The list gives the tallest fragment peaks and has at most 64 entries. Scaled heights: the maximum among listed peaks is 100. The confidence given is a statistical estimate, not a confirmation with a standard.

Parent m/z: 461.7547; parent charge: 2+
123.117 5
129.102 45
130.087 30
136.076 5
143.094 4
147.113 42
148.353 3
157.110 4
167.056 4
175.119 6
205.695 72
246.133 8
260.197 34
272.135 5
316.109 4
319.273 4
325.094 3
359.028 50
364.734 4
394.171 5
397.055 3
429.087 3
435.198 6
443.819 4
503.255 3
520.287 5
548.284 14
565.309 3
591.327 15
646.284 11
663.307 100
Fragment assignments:
147.11: y1
260.20: y2
272.14: b2
435.20: b3
548.28: b4
663.31: b5
129.10: y1-H2O
130.09: y1-NH3
646.28: b5-NH3
520.29: a4
136.08: imm(Y)
Best candidate: RDYLDLK
Est. probability: 0.99
Mass error: +3.1 ppm
Cleavages seen: 5 of 6
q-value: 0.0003
Measured neutral mass: 921.495 Da

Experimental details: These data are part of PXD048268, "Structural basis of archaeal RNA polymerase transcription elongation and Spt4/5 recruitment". The sample was prepared from Pyrococcus furiosus. Sample conditions: strain: HisOnly; material: His-tag affinity eluate from cell lysate; genotype: plasmid expressing 6xHis-tag only; treatment: pulldown bait: His-tag only (control); time: 12 hours growth; medium: half-strength SME with yeast extract, peptone, pyruvate; setting: 95 °C, anaerobic. The proteins were cleaved with trypsin. Data were collected on Q Exactive HF.